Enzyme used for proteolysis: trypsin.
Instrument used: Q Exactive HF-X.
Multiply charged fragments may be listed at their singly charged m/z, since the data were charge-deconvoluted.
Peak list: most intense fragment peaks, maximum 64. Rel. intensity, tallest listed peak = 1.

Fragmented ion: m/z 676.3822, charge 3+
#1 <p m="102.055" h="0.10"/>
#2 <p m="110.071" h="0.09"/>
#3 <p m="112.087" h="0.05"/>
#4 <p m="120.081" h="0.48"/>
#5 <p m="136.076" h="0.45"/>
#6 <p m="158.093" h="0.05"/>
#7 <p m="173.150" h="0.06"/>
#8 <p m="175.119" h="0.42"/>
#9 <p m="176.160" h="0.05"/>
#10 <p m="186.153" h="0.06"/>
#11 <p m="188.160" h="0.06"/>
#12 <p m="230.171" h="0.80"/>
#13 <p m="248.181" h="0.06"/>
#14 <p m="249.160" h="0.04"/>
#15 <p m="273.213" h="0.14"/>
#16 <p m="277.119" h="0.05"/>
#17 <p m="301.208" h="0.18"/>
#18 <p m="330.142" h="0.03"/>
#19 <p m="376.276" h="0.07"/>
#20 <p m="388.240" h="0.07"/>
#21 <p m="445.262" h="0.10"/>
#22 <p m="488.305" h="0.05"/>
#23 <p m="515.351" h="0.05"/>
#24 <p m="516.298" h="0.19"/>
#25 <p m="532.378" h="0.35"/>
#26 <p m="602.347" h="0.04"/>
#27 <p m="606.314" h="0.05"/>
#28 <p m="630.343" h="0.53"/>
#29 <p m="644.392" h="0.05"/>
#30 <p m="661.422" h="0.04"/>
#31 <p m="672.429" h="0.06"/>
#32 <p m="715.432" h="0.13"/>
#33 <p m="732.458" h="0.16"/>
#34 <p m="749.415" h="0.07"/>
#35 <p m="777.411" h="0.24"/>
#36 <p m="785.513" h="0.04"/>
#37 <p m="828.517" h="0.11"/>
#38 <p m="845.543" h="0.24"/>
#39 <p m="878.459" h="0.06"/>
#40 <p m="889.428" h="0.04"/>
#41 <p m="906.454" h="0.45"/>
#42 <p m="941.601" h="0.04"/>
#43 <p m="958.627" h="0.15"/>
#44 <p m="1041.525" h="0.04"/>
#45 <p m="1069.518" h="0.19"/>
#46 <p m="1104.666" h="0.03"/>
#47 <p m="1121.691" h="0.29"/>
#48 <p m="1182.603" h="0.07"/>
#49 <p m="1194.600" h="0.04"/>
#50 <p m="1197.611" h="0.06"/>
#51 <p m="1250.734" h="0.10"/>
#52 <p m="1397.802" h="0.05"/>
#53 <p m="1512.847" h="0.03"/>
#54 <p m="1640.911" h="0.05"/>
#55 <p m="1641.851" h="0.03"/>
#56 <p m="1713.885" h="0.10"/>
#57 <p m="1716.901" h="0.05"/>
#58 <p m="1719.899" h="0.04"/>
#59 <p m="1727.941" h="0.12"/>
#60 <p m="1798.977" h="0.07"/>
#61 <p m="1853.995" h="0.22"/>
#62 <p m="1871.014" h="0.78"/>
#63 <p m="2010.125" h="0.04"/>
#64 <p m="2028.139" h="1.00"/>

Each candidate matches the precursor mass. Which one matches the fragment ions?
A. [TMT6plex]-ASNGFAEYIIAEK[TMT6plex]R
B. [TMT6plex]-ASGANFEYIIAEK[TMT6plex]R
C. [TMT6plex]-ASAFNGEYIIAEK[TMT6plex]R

B, [TMT6plex]-ASGANFEYIIAEK[TMT6plex]R.

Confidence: firm
Fragment ions: 230.171 is whole tag, 630.343 is b5, 120.081 is immonium F, 906.454 is b7, 136.076 is immonium Y, 175.119 is y1, 532.378 is y2, 1121.691 is y7, 777.411 is b6, 845.543 is y5, 516.298 is b4, 1069.518 is b8, 301.208 is b1, 732.458 is y4, 958.627 is y6, 273.213 is a1, 715.432 is y4-NH3, 828.517 is y5-NH3, 445.262 is b3, 102.055 is immonium E, 1250.734 is y8, 1182.603 is b9, 388.240 is b2, 749.415 is a6, 878.459 is a7, 515.351 is y2-NH3, 488.305 is a4, 644.392 is y3-NH3, 1397.802 is y9, 277.119 is internal FE, 112.087 is immonium R-NH3, 158.093 is y1-NH3, 1041.525 is a8, 661.422 is y3, 941.601 is y6-NH3, 602.347 is a5, 889.428 is b7-NH3, 1104.666 is y7-NH3, 330.142 is internal SGAN